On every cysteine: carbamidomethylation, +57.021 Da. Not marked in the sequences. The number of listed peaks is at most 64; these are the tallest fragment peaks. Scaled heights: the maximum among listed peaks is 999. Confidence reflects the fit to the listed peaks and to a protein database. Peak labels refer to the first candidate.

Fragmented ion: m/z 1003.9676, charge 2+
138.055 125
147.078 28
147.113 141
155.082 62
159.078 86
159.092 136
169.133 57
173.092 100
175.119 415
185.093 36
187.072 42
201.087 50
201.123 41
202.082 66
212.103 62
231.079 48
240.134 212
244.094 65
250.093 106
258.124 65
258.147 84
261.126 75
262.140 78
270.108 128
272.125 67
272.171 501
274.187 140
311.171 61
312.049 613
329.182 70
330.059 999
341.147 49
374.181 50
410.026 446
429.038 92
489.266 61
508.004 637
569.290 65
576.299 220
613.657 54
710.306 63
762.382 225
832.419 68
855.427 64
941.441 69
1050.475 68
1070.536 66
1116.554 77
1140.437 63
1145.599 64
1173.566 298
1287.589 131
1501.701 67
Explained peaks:
147.113	y1+
262.140	y2+
489.266	y4+
576.299	y5+
762.382	y6+
1116.554	y9+
1173.566	y10+
1287.589	y11+
187.072	b2+
270.108	b3-H2O+
341.147	b4-H2O+
159.078	a2+
311.171	internal TIN-H2O
329.182	internal TIN
159.092	Imm-W
Putative peptide: GETAM[Oxidation]TINGPWAWSNIDK
Assignment confidence: high, 99%
Next best: n/a
Mods: oxidation on M5
Error: +0.1 ppm
Share of listed intensity explained: 23%
Bonds covered: 9 of 17
Residues the ladder does not order: G1-E2, T3-I7, P10-A12, N15-I16

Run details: Phosphopeptide enrichment by HAMMOC; proteomics LC-MS/MS processed with MaxQuant. The proteins were cleaved with trypsin.